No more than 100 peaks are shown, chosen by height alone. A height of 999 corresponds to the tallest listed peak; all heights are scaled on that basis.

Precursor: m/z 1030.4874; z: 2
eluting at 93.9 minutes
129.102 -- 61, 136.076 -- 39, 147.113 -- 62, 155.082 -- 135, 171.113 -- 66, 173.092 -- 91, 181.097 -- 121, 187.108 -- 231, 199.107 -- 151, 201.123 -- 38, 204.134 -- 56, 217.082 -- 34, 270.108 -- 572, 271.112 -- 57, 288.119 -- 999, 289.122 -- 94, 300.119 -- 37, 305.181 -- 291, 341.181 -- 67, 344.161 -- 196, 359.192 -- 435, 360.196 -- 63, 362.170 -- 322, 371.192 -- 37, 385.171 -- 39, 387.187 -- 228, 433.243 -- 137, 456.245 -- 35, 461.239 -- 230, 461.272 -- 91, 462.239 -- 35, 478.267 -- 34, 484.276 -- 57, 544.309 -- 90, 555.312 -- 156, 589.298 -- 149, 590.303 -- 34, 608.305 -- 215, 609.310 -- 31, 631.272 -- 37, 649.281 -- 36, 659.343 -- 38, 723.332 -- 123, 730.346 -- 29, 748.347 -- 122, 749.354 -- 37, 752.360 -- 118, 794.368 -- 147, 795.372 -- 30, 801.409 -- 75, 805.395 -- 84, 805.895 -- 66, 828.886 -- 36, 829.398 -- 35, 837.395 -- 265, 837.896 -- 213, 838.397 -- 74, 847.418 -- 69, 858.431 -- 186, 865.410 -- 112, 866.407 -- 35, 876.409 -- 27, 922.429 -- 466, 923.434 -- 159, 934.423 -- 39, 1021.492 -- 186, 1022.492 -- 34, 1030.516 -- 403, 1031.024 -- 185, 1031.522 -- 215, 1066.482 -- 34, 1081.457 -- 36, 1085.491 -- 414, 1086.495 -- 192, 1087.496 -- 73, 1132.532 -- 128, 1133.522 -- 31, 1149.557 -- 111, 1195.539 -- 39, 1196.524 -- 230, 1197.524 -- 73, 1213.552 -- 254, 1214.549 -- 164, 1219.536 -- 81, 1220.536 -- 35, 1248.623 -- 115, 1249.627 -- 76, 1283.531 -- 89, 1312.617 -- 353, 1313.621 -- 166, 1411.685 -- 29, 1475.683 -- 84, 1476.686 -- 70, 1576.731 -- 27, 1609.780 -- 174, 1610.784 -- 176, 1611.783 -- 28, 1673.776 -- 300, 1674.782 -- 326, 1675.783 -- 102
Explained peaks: 147.11 y1, 204.13 y2, 305.18 y3, 461.27 y5, 608.31 y6, 723.33 y7, 794.37 y8, 865.41 y9, 922.43 y10, 1085.49 y11, 1213.55 y12, 1312.62 y13, 1475.68 y14, 1576.73 y15, 1673.78 y16, 837.40 y16^2+, 173.09 b2, 288.12 b3, 387.19 b4, 748.35 b7, 847.42 b8, 129.10 y1-18, 187.11 y2-17, 544.31 y6-64, 801.41 y9-64, 858.43 y10-64, 1021.49 y11-64, 1149.56 y12-64, 1196.52 y12-17, 1248.62 y13-64, 1411.69 y14-64, 1609.78 y16-64, 805.40 y16-64^2+, 828.89 y16-17^2+, 155.08 b2-18, 270.11 b3-18, 730.35 b7-18, 359.19 a4, 171.11 PT-28 internal, 181.10 PT-18 internal, 199.11 PT internal, 201.12 VT internal, 217.08 TD internal, 344.16 PTY-18 internal, 362.17 PTY internal, 461.24 VPTY internal, 589.30 PTYVQ internal, 752.36 PTYVQY internal, 136.08 immonium Y, 271.11 b3-18 isotope, 289.12 b3 isotope, 360.20 a4 isotope, 462.24 VPTY internal isotope, 590.30 PTYVQ internal isotope, 609.31 y6 isotope, 749.35 b7 isotope, 795.37 y8 isotope, 805.90 y16-64^2+ isotope, 837.90 y16^2+ isotope, 838.40 y16^2+ 2nd isotope, 866.41 y9 isotope, 923.43 y10 isotope, 1022.49 y11-64 isotope, 1086.50 y11 isotope, 1087.50 y11 2nd isotope, 1197.52 y12-17 isotope, 1214.55 y12 isotope, 1249.63 y13-64 isotope, 1313.62 y13 isotope, 1476.69 y14 isotope, 1610.78 y16-64 isotope, 1611.78 y16-64 2nd isotope, 1674.78 y16 isotope, 1675.78 y16 2nd isotope
ID: ATDVPTYVQYGAADM(ox)GVTGK - 0.99
Mass error: +1.7 ppm | Intensity explained: 85% | Bond coverage: 17 of 19 | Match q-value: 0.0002 | Residues whose order the peaks leave open: A1-T2, G16-V17

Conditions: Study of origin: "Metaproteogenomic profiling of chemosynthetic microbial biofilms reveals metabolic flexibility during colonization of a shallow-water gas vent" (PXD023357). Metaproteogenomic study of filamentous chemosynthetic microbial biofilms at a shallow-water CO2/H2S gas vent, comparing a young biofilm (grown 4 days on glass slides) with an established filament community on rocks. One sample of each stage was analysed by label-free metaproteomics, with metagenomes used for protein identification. Experimental condition: organism: microbial mat metagenome (Epsilon- and Gammaproteobacteria); material: filamentous microbial biofilm; setting: shallow-water marine gas vent, about 3 m depth; extract: total protein, Laemmli buffer and urea, in-gel trypsin digest; method: label-free nanoLC-MS/MS, C18, Q Exactive HF, data-dependent acquisition. The sample was digested using trypsin.